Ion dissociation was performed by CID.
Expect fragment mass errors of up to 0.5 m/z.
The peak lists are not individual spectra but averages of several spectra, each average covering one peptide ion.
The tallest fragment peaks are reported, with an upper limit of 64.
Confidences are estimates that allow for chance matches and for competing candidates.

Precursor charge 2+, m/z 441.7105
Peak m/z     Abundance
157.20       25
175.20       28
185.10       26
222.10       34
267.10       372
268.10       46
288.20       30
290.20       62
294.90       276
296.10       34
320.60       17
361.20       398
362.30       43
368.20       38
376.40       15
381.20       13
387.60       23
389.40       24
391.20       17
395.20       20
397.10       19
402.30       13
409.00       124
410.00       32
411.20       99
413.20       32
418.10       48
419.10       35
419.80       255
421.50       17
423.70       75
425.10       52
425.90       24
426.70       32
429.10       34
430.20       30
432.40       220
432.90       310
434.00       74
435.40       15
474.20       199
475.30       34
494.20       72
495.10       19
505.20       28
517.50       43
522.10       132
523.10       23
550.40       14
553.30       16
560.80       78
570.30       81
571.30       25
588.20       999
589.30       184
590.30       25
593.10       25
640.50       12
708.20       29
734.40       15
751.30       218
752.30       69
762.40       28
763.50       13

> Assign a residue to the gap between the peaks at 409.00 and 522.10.
The separation is 113.10, consistent with leucine or isoleucine (L/I) at residue mass 113.08.

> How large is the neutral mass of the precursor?
It comes to 881.406 Da, via (m/z − 1.00728) × 2.

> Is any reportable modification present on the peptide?
Negative.

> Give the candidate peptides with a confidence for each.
{"MYNIADR": 0.99}

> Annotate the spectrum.
175.20 (y1), 290.20 (y2), 361.20 (y3), 474.20 (y4), 588.20 (y5), 751.30 (y6), 294.90 (b2), 409.00 (b3), 522.10 (b4), 593.10 (b5), 708.20 (b6), 570.30 (y5-18), 505.20 (b4-17), 267.10 (a2), 432.90 (precursor-18^2+), 362.30 (y3 M+1), 410.00 (b3 M+1), 475.30 (y4 M+1), 523.10 (b4 M+1), 589.30 (y5 M+1), 752.30 (y6 M+1)

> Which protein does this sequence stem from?
2-methylcitrate synthase (prpC, P31660), residues 303 to 309.